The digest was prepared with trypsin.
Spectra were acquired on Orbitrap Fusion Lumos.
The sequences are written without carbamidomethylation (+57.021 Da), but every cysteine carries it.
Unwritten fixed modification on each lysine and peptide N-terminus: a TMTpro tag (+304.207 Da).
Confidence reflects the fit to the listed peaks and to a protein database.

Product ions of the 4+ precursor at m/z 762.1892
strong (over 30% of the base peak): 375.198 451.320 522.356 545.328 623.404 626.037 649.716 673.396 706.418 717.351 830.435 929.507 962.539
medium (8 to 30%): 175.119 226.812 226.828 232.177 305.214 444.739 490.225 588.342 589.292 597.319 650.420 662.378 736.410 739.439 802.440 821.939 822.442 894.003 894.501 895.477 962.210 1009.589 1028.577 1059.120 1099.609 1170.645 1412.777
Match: EYKKGDEIAAVVLQVDAER
P(correct): 99%
Other candidates: -
Mods: only the fixed ones
Monoisotopic mass: 3044.7328 Da
Measured neutral mass: 3044.728 Da
Residues the ladder does not order: E1-Y2, K3-D6, A17-E18
Peaks accounted for:
- b10 3+, 673.396
- b11 3+, 706.418
- y8, 929.507
- y7, 830.435
- y3, 375.198
- b9 3+, 649.716
- b6 3+, 545.328
- y6, 717.351
- b8 3+, 626.037
- b12 3+, 739.439
- b7 3+, 588.342
- y9, 1028.577
- y10, 1099.609
- y5, 589.292
- y11, 1170.645
- b10 2+, 1009.589
- y4, 490.225
- y1, 175.119
- b11 2+, 1059.120
- y13, 1412.777
- b2, 597.319
- intact tag, 305.214